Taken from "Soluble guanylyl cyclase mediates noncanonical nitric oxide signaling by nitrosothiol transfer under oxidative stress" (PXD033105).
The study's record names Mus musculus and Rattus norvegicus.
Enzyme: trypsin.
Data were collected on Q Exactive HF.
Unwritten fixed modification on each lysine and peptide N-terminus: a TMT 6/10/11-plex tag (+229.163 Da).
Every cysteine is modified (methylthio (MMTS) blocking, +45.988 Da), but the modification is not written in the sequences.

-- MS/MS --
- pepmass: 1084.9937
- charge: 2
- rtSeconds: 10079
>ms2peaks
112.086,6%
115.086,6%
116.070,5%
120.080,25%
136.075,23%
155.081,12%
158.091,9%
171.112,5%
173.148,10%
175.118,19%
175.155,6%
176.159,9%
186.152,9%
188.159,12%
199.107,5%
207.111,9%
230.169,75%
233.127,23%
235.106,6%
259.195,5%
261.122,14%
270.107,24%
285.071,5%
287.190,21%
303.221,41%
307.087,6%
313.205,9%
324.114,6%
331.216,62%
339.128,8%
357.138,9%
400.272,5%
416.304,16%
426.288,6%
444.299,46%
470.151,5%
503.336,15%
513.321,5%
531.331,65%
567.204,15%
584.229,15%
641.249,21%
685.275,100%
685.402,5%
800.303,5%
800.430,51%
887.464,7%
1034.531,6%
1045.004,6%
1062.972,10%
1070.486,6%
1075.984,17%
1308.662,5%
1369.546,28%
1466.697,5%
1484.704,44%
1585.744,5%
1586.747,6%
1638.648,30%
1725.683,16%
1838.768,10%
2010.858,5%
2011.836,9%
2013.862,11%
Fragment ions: 175.118 -> y1, 324.114 -> y2, 584.229 -> y4, 685.275 -> y5, 800.303 -> y6, 1369.546 -> y11, 1638.648 -> y14, 1725.683 -> y15, 1838.768 -> y16, 331.216 -> b1, 444.299 -> b2, 531.331 -> b3, 685.402 -> b5, 800.430 -> b6, 887.464 -> b7, 1034.531 -> b8, 1484.704 -> b12, 1585.744 -> b13, 158.091 -> y1-NH3, 307.087 -> y2-NH3, 470.151 -> y3-NH3, 567.204 -> y4-NH3, 426.288 -> b2-H2O, 513.321 -> b3-H2O, 1466.697 -> b12-H2O, 303.221 -> a1, 416.304 -> a2, 503.336 -> a3, 1075.984 -> prec-H2O²⁺, 155.081 -> PG internal, 171.112 -> TP-CO internal, 199.107 -> TP internal, 207.111 -> SF-CO internal, 233.127 -> PY-CO internal, 235.106 -> SF internal, 261.122 -> PY internal, 270.107 -> PGD internal, 357.138 -> SPGD internal, 112.086 -> imm(R-NH3), 120.080 -> imm(F), 136.075 -> imm(Y), 230.169 -> cleaved tag, 1586.747 -> b13 isotope
Candidate: TLSPGDSFSTFDTPYCR
Estimated confidence: firm, 99%
Modifications: only the fixed ones; Intensity explained: 83%; Cleavages seen: 12 of 16; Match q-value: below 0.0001; Source protein: Omega-amidase NIT2 (Nit2, Q497B0); Protein positions: 131-147; Organism: Rattus norvegicus; Neutral mass: 2167.973 Da; Order not shown by the fragments: P4-G5, S9-F11, P14-Y15